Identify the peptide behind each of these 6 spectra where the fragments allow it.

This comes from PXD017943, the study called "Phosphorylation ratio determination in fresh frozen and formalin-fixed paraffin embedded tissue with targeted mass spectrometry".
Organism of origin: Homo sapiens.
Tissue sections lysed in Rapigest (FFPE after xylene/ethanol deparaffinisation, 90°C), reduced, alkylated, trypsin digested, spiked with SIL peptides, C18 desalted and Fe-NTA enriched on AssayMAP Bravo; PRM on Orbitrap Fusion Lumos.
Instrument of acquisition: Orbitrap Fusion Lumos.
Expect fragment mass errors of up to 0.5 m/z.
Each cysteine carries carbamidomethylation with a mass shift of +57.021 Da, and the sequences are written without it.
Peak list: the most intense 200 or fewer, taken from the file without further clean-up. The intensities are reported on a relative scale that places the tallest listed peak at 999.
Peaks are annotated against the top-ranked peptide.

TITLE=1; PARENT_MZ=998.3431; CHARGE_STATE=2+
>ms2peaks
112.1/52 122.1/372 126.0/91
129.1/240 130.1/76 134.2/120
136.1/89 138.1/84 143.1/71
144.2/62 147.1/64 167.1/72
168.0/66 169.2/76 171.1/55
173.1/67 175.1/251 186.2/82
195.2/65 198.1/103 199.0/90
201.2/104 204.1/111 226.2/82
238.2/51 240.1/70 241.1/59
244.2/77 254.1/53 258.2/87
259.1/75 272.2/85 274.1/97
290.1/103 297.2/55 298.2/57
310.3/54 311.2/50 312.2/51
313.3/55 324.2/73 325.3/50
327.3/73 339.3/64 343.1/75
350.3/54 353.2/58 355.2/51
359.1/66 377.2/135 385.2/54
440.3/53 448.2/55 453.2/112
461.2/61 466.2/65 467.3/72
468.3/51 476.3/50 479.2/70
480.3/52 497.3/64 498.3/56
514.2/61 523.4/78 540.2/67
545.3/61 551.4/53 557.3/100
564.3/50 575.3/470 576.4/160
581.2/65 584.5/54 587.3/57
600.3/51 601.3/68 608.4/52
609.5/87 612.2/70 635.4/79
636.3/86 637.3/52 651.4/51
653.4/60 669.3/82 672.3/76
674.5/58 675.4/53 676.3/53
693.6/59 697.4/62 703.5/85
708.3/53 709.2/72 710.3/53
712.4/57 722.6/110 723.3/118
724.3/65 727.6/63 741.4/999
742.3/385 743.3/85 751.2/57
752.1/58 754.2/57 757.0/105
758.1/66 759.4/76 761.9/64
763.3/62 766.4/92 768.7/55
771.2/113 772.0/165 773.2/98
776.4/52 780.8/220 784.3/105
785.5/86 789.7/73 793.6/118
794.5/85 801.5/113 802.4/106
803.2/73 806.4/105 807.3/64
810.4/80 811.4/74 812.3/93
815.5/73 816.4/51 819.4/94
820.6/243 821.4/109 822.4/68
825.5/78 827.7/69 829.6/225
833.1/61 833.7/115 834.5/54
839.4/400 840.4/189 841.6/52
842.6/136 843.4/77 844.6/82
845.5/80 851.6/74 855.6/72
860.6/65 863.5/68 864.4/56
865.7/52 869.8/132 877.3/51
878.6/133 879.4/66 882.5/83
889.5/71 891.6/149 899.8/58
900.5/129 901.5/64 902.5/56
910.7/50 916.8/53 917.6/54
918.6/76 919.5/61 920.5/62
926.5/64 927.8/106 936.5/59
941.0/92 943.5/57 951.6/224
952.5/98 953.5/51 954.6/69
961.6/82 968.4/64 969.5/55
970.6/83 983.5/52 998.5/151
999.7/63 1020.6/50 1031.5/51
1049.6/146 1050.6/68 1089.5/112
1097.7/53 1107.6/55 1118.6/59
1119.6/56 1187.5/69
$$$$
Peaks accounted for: 175.1: y1; 290.1: y2; 377.2: y3; 575.3: y5; 742.3: y6; 839.4: y7; 1049.6: y9; 757.0: y12^2; 272.2: y2-18; 461.2: y4-17; 557.3: y5-18; 741.4: y7-98; 951.6: y9-98; 1031.5: y9-18; 1118.6: y10-98; 171.1: b2-18; 258.2: b3-98; 763.3: b6-17; 576.4: y5+i; 743.3: y6+i; 840.4: y7+i; 1050.6: y9+i
Proposed peptide: TSS(ph)KES(ph)S(ph)PIPS(ph)PTSDR
Assignment confidence: unlikely, 30%
Runners-up: T(ph)SSKES(ph)S(ph)PIPS(ph)PTSDR [unlikely, 30%]; TS(ph)SKES(ph)S(ph)PIPS(ph)PTSDR [unlikely, 25%]; anything else [unlikely, 15%]
Localization is not certain.
Protein: Spectrin beta chain, non-erythrocytic 1 (SPTBN1, Q01082) | Residues: 2159-2174

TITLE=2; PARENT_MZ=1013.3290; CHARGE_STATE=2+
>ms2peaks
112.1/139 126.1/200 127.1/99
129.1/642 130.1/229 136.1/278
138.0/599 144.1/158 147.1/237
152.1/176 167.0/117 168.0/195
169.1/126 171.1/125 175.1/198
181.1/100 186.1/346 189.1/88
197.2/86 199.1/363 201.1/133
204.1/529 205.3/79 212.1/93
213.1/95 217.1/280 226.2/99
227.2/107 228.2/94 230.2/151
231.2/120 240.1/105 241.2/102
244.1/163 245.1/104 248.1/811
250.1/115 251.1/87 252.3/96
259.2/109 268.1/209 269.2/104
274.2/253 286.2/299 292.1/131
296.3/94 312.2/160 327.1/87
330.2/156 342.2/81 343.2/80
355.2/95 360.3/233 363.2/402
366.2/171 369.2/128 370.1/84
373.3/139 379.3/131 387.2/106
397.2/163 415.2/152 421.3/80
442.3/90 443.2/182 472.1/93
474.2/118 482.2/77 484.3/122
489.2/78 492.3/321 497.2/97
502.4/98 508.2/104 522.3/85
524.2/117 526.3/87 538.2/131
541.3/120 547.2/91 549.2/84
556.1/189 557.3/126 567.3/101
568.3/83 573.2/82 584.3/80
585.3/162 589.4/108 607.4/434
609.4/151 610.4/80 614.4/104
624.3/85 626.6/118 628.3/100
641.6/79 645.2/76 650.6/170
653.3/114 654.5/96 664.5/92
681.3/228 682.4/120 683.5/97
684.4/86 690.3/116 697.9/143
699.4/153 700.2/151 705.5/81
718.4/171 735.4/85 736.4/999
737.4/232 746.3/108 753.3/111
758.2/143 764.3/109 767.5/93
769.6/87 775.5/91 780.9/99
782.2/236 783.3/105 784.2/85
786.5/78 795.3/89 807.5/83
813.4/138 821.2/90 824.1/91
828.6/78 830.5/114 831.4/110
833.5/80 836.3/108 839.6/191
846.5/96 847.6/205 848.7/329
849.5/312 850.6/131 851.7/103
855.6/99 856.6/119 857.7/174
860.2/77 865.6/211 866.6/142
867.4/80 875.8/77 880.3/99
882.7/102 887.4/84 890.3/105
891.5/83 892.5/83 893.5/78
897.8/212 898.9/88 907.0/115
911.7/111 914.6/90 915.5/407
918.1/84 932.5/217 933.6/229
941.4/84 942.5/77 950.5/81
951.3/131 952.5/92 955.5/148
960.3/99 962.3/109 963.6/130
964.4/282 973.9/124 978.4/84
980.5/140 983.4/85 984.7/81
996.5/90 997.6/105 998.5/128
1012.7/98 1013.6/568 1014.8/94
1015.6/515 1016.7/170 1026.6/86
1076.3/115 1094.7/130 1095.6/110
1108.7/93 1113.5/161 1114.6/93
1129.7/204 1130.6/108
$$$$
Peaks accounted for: 147.1: y1; 248.1: y2; 363.2: y3; 492.3: y4; 607.4: y5; 736.4: y6; 217.1: b2; 129.1: y1-18; 932.5: y8-98; 199.1: b2-18; 286.2: b3-98; 415.2: b4-98; 189.1: a2; 737.4: y6+i
Proposed peptide: ESS(ph)ESTNT(ph)T(ph)IEDEDTK
Assignment confidence: unlikely, 35%
Runners-up: ESSES(ph)TNT(ph)T(ph)IEDEDTK [unlikely, 15%]; ESSEST(ph)NT(ph)T(ph)IEDEDTK [unlikely, 10%]; ESS(ph)ES(ph)TNTT(ph)IEDEDTK [unlikely, 5%]; anything else [unlikely, 35%]
Localization is not certain.

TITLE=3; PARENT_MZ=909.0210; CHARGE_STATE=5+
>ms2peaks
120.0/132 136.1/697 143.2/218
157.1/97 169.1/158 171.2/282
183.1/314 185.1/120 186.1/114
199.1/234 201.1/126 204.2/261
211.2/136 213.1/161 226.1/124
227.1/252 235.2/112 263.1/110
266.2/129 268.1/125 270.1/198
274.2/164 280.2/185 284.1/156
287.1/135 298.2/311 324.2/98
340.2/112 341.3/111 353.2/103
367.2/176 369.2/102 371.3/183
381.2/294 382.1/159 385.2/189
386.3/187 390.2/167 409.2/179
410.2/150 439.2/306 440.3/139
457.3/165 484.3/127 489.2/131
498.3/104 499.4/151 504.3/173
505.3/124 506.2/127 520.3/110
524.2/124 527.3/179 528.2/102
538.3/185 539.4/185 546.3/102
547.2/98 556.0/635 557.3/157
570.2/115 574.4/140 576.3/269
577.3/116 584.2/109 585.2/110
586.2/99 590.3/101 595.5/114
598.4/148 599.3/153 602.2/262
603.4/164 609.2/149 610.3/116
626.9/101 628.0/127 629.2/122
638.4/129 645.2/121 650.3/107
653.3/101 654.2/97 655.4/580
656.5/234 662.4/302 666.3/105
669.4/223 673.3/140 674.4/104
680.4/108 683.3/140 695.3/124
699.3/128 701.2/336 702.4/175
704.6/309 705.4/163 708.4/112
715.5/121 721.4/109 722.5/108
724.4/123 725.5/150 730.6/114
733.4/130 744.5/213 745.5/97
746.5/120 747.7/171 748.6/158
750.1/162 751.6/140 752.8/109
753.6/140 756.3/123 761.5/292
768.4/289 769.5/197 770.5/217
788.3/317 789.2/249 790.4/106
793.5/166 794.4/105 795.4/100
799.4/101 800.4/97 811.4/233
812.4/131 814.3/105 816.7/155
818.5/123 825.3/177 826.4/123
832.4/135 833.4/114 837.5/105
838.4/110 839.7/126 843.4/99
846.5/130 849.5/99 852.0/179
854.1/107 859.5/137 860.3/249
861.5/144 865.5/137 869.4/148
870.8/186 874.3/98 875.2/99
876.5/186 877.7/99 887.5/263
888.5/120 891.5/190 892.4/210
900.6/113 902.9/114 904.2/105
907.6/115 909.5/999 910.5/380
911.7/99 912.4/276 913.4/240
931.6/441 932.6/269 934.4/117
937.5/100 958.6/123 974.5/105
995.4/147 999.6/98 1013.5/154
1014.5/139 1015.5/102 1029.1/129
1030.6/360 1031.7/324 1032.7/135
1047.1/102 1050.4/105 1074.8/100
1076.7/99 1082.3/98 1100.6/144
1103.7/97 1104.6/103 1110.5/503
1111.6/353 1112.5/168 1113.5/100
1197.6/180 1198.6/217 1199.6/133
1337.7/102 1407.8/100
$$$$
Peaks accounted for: -
Proposed peptide: no peptide assigned

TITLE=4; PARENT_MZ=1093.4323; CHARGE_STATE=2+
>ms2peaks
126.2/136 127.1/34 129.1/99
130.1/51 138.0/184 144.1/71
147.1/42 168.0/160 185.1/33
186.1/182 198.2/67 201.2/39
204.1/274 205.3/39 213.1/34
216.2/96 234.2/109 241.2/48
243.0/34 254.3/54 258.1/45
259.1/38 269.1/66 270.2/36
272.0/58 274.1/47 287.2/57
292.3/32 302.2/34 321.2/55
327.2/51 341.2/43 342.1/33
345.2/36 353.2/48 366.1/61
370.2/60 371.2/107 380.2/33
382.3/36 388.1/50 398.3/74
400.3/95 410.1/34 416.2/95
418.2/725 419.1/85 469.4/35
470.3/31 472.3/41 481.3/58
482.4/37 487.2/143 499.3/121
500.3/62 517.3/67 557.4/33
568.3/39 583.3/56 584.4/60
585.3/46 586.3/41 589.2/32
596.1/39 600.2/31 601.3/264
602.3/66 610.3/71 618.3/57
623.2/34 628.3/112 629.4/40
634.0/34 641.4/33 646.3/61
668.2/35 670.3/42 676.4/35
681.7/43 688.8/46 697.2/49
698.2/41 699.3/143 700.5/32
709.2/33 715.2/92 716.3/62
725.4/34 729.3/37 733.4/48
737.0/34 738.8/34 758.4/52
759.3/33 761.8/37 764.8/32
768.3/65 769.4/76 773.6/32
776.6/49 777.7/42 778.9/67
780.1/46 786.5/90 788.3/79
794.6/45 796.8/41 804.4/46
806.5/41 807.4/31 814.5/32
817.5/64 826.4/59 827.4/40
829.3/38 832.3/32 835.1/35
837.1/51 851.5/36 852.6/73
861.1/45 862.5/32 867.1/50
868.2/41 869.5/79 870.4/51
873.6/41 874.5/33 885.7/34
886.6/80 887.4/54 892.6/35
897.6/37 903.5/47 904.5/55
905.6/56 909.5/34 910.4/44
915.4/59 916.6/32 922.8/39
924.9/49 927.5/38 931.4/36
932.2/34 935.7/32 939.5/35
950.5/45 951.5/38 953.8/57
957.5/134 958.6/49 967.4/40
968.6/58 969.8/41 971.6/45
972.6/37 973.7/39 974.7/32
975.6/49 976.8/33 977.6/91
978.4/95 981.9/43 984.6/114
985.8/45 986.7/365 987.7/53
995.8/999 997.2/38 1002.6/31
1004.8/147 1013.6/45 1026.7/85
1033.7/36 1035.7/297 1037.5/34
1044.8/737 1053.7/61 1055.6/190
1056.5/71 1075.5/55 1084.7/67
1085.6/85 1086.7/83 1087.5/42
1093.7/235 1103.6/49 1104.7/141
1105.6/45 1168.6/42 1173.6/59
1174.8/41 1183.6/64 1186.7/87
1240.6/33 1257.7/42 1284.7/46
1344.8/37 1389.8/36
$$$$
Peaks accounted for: 147.1: y1; 234.2: y2; 321.2: y3; 418.2: y4; 699.3: y6; 915.4: y8; 129.1: b2; 216.2: b3; 287.2: b4; 416.2: b5; 517.3: b6; 646.3: b7; 733.4: b8; 804.4: b9; 1104.7: b12; 400.3: y4-18; 487.2: y5-98; 601.3: y6-98; 817.5: y8-98; 984.6: y9-98; 1055.6: y10-98; 1183.6: y11-98; 198.2: b3-18; 269.1: b4-18; 398.3: b5-18; 499.3: b6-18; 628.3: b7-18; 1173.6: b13-98; 618.3: a7; 786.5: y15-98^2 or b9-18; 1044.8: parent-98^2; 419.1: y4+i; 602.3: y6-98+i; 629.4: b7-18+i; 985.8: y9-98+i; 1056.5: y10-98+i; 1105.6: b12+i; 1174.8: b13-98+i
Proposed peptide: AGSAETESATKAS(ph)TDNS(ph)PSSK
Assignment confidence: probable, 85%
Runners-up: AGSAETESATKAST(ph)DNS(ph)PSSK [unlikely, 10%]
Localization is not certain.
Protein: Neuromodulin (GAP43, P17677) | Residues: 135-155 | Residues whose order the peaks leave open: A1-G2, T10-A12, T14-D15, N16-S17

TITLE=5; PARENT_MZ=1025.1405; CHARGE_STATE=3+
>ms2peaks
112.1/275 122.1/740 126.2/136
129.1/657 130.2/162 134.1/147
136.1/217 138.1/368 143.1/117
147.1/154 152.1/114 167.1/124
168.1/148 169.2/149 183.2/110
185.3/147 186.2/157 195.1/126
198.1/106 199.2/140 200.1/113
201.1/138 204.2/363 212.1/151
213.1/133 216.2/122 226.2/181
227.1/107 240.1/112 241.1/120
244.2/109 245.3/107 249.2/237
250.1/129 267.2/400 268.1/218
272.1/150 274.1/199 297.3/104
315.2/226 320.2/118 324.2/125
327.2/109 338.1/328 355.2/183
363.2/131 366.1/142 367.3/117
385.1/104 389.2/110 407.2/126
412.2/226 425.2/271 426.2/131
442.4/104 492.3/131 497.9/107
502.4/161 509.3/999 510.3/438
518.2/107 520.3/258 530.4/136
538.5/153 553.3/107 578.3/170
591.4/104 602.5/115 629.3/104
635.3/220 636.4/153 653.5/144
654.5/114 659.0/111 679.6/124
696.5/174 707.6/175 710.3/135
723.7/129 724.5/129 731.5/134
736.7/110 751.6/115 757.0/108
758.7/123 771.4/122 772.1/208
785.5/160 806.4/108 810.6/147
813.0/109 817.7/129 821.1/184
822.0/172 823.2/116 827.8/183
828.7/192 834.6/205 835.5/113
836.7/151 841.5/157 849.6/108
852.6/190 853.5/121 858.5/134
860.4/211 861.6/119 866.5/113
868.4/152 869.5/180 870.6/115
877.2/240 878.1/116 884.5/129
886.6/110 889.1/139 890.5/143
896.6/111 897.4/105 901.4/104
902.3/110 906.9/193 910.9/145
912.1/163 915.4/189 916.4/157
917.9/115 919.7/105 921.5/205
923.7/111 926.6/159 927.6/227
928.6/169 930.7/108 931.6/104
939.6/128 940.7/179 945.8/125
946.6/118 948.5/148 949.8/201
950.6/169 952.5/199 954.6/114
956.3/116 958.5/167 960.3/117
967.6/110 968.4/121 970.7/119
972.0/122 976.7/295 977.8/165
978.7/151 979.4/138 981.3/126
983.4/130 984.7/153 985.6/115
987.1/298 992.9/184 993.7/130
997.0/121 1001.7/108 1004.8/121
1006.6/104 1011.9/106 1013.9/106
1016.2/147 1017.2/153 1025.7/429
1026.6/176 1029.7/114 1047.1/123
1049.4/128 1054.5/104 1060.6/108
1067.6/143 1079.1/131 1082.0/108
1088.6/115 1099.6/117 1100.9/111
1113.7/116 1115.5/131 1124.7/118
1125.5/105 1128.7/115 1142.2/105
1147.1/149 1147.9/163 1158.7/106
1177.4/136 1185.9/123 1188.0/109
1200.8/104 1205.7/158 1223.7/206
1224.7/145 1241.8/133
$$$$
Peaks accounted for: 147.1: y1; 315.2: y3; 412.2: y4; 509.3: y5; 267.2: b2; 338.1: b3; 425.2: b4; 860.4: b18^2; 939.6: b20^2; 129.1: y1-18; 578.3: y6-98; 320.2: b3-18; 510.3: y5+i
Proposed peptide: EHASIDAQSGAGVPNPSTSAS(ph)PKKS(ph)PPPAK
Assignment confidence: possible, 50%
Runners-up: EHASIDAQSGAGVPNPSTS(ph)AS(ph)PKKSPPPAK [unlikely, 15%]; EHASIDAQSGAGVPNPS(ph)TSAS(ph)PKKSPPPAK [unlikely, 10%]; EHASIDAQSGAGVPNPST(ph)SAS(ph)PKKSPPPAK [unlikely, 5%]; anything else [unlikely, 20%]
Localization is not certain.

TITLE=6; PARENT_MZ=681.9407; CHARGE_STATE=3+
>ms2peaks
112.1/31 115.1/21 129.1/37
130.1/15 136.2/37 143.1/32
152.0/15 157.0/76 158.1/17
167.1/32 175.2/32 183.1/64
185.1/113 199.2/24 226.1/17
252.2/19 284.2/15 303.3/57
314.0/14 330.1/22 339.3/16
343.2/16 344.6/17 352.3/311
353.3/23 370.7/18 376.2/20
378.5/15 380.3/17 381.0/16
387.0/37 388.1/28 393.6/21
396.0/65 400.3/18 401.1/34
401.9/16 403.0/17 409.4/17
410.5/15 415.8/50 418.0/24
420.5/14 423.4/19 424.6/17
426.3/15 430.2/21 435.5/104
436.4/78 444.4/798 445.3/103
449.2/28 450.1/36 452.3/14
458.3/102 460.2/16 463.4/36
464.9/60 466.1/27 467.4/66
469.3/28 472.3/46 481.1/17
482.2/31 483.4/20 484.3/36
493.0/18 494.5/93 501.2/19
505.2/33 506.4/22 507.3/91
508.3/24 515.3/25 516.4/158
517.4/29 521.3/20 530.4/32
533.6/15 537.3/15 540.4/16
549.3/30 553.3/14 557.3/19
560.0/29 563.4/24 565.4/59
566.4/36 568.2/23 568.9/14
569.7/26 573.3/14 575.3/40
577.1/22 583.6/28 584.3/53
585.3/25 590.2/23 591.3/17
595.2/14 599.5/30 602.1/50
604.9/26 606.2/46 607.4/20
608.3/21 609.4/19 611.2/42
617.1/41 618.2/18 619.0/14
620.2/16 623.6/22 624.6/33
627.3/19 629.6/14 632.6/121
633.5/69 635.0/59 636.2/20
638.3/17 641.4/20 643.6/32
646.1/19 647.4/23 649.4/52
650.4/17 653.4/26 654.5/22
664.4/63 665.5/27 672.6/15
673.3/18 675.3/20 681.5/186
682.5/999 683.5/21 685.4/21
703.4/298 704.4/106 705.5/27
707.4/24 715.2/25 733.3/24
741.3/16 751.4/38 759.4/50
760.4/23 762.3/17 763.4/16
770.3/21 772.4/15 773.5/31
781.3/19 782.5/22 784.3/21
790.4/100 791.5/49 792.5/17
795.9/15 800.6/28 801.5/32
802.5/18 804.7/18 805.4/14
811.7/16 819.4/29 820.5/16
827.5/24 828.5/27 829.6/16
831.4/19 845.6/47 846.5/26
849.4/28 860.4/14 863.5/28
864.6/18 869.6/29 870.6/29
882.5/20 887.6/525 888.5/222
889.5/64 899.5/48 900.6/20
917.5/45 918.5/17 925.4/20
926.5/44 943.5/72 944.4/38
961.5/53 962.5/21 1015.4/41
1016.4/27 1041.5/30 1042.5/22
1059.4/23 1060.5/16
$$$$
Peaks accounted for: 303.3: y2; 703.4: y6; 352.3: y6^2; 790.4: y7; 396.0: y7^2; 887.6: y8; 444.4: y8^2; 484.3: b4; 435.5: y8-18^2; 704.4: y6+i; 791.5: y7+i
Proposed peptide: T(ph)SSKES(ph)S(ph)PIPSPTSDRK
Assignment confidence: unlikely, 25%
Runners-up: TS(ph)SKES(ph)S(ph)PIPSPTSDRK [unlikely, 20%]; TS(ph)S(ph)KESS(ph)PIPSPTSDRK [unlikely, 15%]; T(ph)SS(ph)KESS(ph)PIPSPTSDRK [unlikely, 15%]; anything else [unlikely, 25%]
Localization is not certain.